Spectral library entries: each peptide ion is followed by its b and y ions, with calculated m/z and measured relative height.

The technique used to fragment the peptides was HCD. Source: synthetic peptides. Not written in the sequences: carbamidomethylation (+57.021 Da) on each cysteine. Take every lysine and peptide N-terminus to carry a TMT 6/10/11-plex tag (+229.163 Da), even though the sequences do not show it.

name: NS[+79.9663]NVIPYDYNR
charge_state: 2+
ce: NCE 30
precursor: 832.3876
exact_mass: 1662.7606
peak_list:
  175.119: 24  # y1
  289.162: 3  # y2
  344.213: 24  # b1
  452.225: 94  # y3
  511.211: 12  # b2
  567.252: 8  # y4
  724.323: 29  # b4
  827.368: 100  # y6
  837.407: 52  # b5
  940.452: 27  # y7
  1039.521: 9  # y8
  1153.564: 20  # y9
  1212.550: 10  # b8

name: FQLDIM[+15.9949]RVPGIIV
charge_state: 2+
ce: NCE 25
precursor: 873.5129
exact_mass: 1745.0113
peak_list:
  231.170: 12  # y2
  377.239: 25  # b1
  498.329: 47  # y5
  505.297: 18  # b2
  575.318: 14  # b7++
  597.397: 7  # y6
  618.381: 14  # b3
  624.852: 25  # b8++
  673.379: 6  # b9++
  733.408: 78  # b4
  753.498: 6  # y7
  758.431: 67  # b11++
  814.973: 100  # b12++
  846.492: 17  # b5
  900.534: 4  # y8
  1013.618: 27  # y9
  1128.645: 6  # y10
  1248.697: 12  # b8

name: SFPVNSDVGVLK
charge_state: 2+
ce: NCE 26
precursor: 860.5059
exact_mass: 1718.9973
peak_list:
  317.202: 25  # b1
  376.276: 48  # y1
  464.271: 100  # b2
  489.360: 24  # y2
  588.428: 3  # y3
  628.874: 7  # y10++
  645.450: 23  # y4
  660.392: 21  # b4
  702.408: 28  # y11++
  744.518: 71  # y5
  774.435: 13  # b5
  946.577: 13  # y7
  976.494: 56  # b7
  1060.620: 19  # y8
  1075.562: 14  # b8
  1159.688: 4  # y9
  1231.652: 17  # b10
  1256.741: 80  # y10
  1344.736: 21  # b11
  1403.810: 11  # y11

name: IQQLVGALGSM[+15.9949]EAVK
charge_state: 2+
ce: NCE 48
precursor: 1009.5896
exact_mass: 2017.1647
peak_list:
  343.254: 100  # b1
  376.276: 68  # y1
  471.313: 100  # b2
  475.344: 20  # y2
  546.381: 16  # y3
  599.371: 98  # b3
  675.424: 6  # y4
  712.456: 41  # b4
  811.524: 13  # b5
  868.545: 17  # b6
  939.582: 8  # b7
  1052.667: 2  # b8
  1109.688: 1  # b9

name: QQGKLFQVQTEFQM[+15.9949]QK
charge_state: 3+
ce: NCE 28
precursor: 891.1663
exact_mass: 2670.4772
peak_list:
  120.081: 4  # Imm-F
  358.229: 20  # b1
  376.276: 52  # y1
  450.787: 12  # b4++
  463.752: 8  # y5++
  486.287: 11  # b2
  504.334: 35  # y2
  507.329: 29  # b5++
  580.863: 48  # b6++
  644.893: 81  # b7++
  651.370: 24  # y3
  694.427: 84  # b8++
  758.456: 92  # b9++
  779.428: 19  # y4
  808.980: 51  # b10++
  873.501: 100  # b11++
  900.567: 9  # b4
  926.497: 24  # y5
  947.035: 37  # b12++
  1011.065: 28  # b13++
  1055.539: 12  # y6
  1093.606: 19  # y14++
  1156.587: 13  # y7
  1157.635: 19  # y15++
  1284.646: 9  # y8
  1383.714: 7  # y9

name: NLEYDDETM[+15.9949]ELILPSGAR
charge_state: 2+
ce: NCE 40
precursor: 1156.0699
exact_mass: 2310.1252
peak_list:
  175.119: 48  # y1
  246.156: 3  # y2
  303.178: 10  # y3
  344.213: 100  # b1
  390.210: 5  # y4
  457.297: 45  # b2
  487.262: 56  # y5
  586.340: 74  # b3
  600.346: 25  # y6
  713.430: 11  # y7
  749.403: 15  # b4
  826.515: 33  # y8
  864.430: 46  # b5
  955.557: 18  # y9
  979.457: 64  # b6
  1108.500: 25  # b7
  1209.547: 16  # b8
  1485.625: 4  # b10

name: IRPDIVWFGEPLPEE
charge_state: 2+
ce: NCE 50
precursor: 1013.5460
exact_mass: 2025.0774
peak_list:
  148.060: 12  # y1
  277.103: 12  # y2
  343.254: 54  # b1
  374.156: 42  # y3
  499.355: 22  # b2
  555.337: 7  # b7++
  596.408: 7  # b3
  711.435: 100  # b4
  824.519: 16  # b5
  923.588: 12  # b6
  1109.667: 3  # b7

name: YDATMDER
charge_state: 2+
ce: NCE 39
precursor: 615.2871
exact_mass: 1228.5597
peak_list:
  175.119: 29  # y1
  304.162: 100  # y2
  393.234: 6  # b1
  419.188: 1  # y3
  508.260: 17  # b2
  579.298: 7  # b3
  680.345: 9  # b4
  722.314: 8  # y6
  811.386: 3  # b5
  837.341: 2  # y7
  926.413: 17  # b6
  1055.455: 2  # b7

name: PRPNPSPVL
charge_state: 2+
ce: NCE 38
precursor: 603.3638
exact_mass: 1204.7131
peak_list:
  132.102: 4  # y1
  231.170: 7  # y2
  328.223: 31  # y3
  347.714: 19  # b4++
  396.240: 20  # b5++
  439.756: 100  # b6++
  440.256: 34  # y8++
  483.324: 7  # b2
  488.282: 51  # b7++
  512.308: 3  # y5
  537.817: 61  # b8++
  580.377: 2  # b3
  694.420: 21  # b4
  723.404: 2  # y7
  878.505: 47  # b6
  879.505: 17  # y8
  1074.626: 4  # b8

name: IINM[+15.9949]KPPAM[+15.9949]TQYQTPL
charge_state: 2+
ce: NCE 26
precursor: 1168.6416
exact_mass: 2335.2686
peak_list:
  229.155: 10  # y2
  330.202: 5  # y3
  343.254: 3  # b1
  456.338: 4  # b2
  458.261: 1  # y4
  570.381: 2  # b3
  670.412: 1  # b8++
  717.417: 2  # b4
  743.930: 2  # b9++
  794.454: 2  # b10++
  858.483: 8  # b11++
  940.015: 15  # b12++
  1004.044: 36  # b13++
  1054.568: 100  # b14++
  1074.675: 16  # b5
  1171.727: 1  # b6
  1262.609: 9  # y11
  1339.817: 1  # b8